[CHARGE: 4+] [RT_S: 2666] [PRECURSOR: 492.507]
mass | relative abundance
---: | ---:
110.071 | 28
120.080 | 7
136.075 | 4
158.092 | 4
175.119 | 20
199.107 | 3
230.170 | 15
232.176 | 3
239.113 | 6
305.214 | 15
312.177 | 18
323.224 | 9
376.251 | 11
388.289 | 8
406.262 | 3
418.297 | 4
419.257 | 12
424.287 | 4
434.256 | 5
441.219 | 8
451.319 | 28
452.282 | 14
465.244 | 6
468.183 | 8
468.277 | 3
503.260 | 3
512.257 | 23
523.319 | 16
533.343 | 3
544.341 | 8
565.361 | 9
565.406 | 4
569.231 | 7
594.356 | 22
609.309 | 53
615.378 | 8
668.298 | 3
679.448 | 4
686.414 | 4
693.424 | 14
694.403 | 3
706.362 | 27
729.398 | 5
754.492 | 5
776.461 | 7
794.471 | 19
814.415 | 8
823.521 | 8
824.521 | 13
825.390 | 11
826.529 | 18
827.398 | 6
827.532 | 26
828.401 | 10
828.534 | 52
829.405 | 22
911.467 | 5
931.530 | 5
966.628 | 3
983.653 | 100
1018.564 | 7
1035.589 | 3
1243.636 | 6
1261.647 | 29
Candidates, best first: {"(tmtpro)-FAAVTHSQDPPAEHR": "99%"}
Mods: a TMTpro tag on the N-terminus | Formula: C80[13C]7H132N24[15N]2O26 | Bond coverage: 13 of 14 | Protein: Major facilitator superfamily domain-containing protein 10 (Mfsd10, Q9D2V8) | Protein's organism: Mus musculus | Precursor neutral mass: 1965.999 Da
Peak annotations: y1 175.119, y2 312.177, y3 441.219, y4 512.257, y5 609.309, y6 706.362, b1 452.282, b2 523.319, b3 594.356, b4 693.424, b5 794.471, b6 931.530, b7 1018.564, b9 1261.647, y1-NH3 158.092, b5-H2O 776.461, b9-H2O 1243.636, a1 424.287, int. TH 239.113, int. HSQD 468.183, H immonium 110.071, F immonium 120.080, cleaved tag 305.214

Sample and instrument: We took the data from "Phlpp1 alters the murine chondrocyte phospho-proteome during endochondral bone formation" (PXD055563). The biological material was derived from Mus musculus. Conditions of this sample: material: chondrocytes; extract: total protein (unenriched); fraction: 03. The protease used was trypsin. Instrument | Orbitrap Fusion Lumos.